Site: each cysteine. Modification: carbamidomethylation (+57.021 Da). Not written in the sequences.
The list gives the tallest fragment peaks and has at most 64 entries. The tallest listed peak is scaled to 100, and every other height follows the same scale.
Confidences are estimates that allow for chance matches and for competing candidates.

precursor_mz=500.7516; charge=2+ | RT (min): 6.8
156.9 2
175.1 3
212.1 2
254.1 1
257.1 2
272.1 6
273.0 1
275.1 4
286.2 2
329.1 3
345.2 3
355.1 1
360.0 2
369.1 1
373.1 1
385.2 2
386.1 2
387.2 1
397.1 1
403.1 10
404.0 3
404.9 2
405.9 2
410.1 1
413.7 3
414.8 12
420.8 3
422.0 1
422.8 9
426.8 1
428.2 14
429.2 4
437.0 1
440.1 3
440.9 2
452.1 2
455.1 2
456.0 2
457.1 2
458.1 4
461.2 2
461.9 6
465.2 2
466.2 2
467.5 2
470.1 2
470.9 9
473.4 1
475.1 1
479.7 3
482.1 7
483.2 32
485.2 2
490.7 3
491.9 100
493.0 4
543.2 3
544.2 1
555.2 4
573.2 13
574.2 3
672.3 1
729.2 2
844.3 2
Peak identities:
175.1 y(1)
272.1 y(2)
329.1 b(3)
414.8 y(6)++
428.2 y(3)
429.2 y(3) iso1
440.1 b(4)-H2O
458.1 b(4)
491.9 precursor-H2O++
543.2 y(4)
544.2 y(4) iso1
555.2 b(5)-H2O
573.2 b(5)
574.2 b(5) iso1
729.2 b(6)
Candidates, best first: {"GDREDRPR": "confident"}
PTMs: none; Error: +4.0 ppm; Explained intensity: 53%; Bond coverage: 6 of 7; Source protein: ATP-dependent RNA helicase DeaD (deaD, Q8XA87); Position in protein: 470-477; Taxon: Escherichia coli; Neutral mass: 999.489 Da

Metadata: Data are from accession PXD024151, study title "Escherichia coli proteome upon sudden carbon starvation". The sample originates from Escherichia coli. Recorded for this sample: material: cells. Peptides were produced with trypsin as the protease. Instrument: LTQ Orbitrap Elite; fragmentation: CID. Low-resolution MS/MS; allow 0.5 m/z on fragment masses.